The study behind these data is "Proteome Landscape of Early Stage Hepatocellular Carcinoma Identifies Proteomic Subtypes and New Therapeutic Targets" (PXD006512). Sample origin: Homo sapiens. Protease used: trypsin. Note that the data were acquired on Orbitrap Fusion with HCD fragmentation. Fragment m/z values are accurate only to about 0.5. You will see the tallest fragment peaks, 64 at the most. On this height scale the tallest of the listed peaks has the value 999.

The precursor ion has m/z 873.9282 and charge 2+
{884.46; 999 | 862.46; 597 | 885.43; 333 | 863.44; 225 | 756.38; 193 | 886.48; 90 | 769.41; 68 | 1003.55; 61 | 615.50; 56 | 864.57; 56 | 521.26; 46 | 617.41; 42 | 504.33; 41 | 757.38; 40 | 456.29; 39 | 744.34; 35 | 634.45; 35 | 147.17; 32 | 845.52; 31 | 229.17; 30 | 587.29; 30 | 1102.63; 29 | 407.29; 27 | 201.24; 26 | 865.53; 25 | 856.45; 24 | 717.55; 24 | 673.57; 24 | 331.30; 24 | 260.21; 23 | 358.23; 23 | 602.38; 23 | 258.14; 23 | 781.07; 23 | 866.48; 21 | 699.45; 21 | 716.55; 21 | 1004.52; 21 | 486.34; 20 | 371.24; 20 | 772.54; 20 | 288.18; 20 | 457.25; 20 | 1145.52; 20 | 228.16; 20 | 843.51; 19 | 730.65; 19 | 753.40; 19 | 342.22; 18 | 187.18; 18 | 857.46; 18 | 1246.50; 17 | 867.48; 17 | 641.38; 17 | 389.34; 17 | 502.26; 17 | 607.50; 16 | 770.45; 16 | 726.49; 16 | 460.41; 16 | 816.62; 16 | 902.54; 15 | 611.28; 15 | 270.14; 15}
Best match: DATNDQVTK(+57.02)DAAEAIK 70%
Observed mass: 1745.842 Da
Labelled peaks:
y1: 147.17
b3-H2O: 270.14
b3: 288.18
y3: 331.30
y6: 602.38
a6: 617.41
y12(2+): 673.57
y7-H2O: 699.45
y7: 717.55
b7: 744.34
y14(2+): 781.07
b8: 845.52
y8-H2O: 884.46
y8-H2O M+1: 885.43
y9: 1003.55
y9 M+1: 1004.52
y10: 1102.63
b10: 1145.52